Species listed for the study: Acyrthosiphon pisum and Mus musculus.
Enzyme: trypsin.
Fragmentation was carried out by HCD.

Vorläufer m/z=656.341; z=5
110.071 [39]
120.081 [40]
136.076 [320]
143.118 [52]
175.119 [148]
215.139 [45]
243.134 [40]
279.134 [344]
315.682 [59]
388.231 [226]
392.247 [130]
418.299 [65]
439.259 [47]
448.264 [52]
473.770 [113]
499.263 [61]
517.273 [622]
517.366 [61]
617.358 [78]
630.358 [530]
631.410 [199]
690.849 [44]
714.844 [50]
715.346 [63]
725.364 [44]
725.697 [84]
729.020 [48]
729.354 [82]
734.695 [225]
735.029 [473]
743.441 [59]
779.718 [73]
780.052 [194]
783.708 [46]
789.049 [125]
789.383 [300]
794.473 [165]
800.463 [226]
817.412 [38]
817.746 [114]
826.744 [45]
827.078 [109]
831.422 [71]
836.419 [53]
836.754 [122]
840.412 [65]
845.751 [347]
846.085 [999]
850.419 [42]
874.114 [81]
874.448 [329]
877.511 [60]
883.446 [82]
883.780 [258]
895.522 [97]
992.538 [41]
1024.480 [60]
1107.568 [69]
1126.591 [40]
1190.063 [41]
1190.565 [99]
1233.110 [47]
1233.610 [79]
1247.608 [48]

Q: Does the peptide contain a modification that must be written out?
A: Affirmative: a TMTpro tag on the N-terminus and carbamidomethylation on C10.

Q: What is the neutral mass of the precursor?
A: Take the m/z, subtract 1.00728, multiply what remains by 5, and you get 3276.669 Da.

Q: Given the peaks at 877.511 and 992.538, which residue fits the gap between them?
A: A residue mass of 115.027, that of aspartate (D), matches the observed gap of 115.027.

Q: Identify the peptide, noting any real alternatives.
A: [+304.2071]-SPQIFDDERC[+57.0215]RHQVEYLGLLENVR
Confidence in the match: very high
Lower-ranked matches: none

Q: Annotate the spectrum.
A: 110.071 is imm(H); 120.081 is imm(F); 136.076 is imm(Y); 175.119 is y1; 215.139 is int LE-CO; 243.134 is int LE; 315.682 is y5 2+; 388.231 is y3; 392.247 is b1; 499.263 is y4-H2O; 517.273 is y4; 617.358 is b3; 630.358 is y5; 734.695 is b15 3+; 735.029 is b15 3+ isotope; 743.441 is y6; 789.049 is b16 3+; 789.383 is b16 3+ isotope; 800.463 is y7; 826.744 is b17 3+; 827.078 is b17 3+ isotope; 845.751 is b18 3+; 846.085 is b18 3+ isotope; 877.511 is b5; 883.446 is b19 3+; 992.538 is b6; 1107.568 is b7

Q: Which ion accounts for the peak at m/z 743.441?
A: m/z 743.441 corresponds to y6, i.e. the last 6 residues (LLENVR), charge 1+.

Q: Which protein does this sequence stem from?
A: Unconventional myosin-Id (Myo1d, Q5SYD0, Mus musculus), residues 597 to 620.

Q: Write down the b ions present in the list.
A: b1, b3, b5, b6, b7, b15, b16, b17, b18 and b19.

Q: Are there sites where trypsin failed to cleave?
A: 2 altogether: after R9 and R11.